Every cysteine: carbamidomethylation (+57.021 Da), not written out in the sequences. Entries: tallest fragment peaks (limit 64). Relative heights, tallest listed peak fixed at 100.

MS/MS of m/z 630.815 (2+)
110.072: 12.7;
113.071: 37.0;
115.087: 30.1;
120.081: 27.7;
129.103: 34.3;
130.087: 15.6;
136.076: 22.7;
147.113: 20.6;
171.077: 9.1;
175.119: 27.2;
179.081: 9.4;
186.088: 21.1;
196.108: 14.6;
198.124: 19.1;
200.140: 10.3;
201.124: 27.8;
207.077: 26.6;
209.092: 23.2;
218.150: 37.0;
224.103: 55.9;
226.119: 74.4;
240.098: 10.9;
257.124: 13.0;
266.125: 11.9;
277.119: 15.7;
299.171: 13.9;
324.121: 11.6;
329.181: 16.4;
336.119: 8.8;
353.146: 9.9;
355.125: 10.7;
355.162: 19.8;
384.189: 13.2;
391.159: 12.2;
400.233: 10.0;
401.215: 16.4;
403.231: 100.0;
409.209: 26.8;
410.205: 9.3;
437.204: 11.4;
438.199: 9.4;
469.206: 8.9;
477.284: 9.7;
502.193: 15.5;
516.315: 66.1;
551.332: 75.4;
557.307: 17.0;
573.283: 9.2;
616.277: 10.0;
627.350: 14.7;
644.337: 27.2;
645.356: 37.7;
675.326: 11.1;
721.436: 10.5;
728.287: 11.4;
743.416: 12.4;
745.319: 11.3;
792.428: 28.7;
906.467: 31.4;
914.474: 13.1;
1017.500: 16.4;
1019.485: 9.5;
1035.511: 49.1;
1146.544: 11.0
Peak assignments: 120.081: immonium F | 129.103: y(1)-H2O | 130.087: y(1)-NH3 | 147.113: y(1) | 186.088: internal GQ | 198.124: a(2) | 200.140: y(2)-H2O | 201.124: y(2)-NH3 | 209.092: b(2)-NH3 | 218.150: y(2) | 226.119: b(2) | 257.124: internal GQA | 277.119: internal FE | 299.171: internal IGQ | 329.181: y(3)-NH3 | 355.162: b(3) | 391.159: internal ENF | 403.231: y(4) | 469.206: b(4) | 516.315: y(5) | 573.283: y(10)-H2O^2 | 616.277: b(5) | 627.350: y(6)-H2O | 645.356: y(6) | 728.287: b(6)-NH3 | 745.319: b(6) | 792.428: y(7) | 906.467: y(8) | 1017.500: y(9)-H2O | 1035.511: y(9) | 1146.544: y(10)-NH3
Interpretation: PQENFEIGQAK
How sure: 99%
Lower-ranked matches: nothing close
Molecular formula: C55H85N15O19
Backbone bonds with an ion: 8 of 10
Species: Homo sapiens
Neutral mass: 1259.615 Da

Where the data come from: The origin of the sample is Homo sapiens. MS/MS fragmentation: HCD.